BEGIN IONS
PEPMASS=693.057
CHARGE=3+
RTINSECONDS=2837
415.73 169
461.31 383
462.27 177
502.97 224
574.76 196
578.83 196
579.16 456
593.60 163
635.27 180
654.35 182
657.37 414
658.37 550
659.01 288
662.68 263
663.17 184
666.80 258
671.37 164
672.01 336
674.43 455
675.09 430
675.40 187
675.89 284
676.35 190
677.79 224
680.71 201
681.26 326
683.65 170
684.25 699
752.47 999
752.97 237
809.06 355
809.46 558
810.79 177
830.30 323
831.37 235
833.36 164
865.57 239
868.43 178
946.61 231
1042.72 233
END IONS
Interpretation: [-17.0265]-QHVIIPNHILVPEAERTK [fairly high]
Mods: cyclisation to pyroglutamate on the N-terminus | Chemical formula: C94H153N27O26 | Explained intensity: 31%
Identified fragments:
y7^2+	415.73
b4	461.31
b10^2+	574.76
y10^2+	578.83
b6-NH3	654.35
b6	671.37
y13^2+	752.47
y14^2+	809.46
y7	830.30
y15^2+	865.57
y9	1042.72

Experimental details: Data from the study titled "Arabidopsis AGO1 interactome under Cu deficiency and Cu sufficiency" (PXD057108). This sample is of Arabidopsis thaliana origin. The study searches for proteins interacting with ARGONAUTE 1 (AGO1) in Arabidopsis seedlings grown under copper deficiency or copper sufficiency. Twin-Strep-tagged AGO1 complexes from independent transgenic lines were affinity purified and identified by tandem MS, with a TST-GFP line as a control for nonspecific binding. Sample details: strain: Col-0; material: seedlings; time: 12 days growth; extract: Strep-Tactin affinity purification of TST-AGO1 complexes. Digestion of the proteins employed trypsin. Note that the data were acquired on Orbitrap Fusion with CID fragmentation. MS2 resolution: low (0.5 m/z tolerance).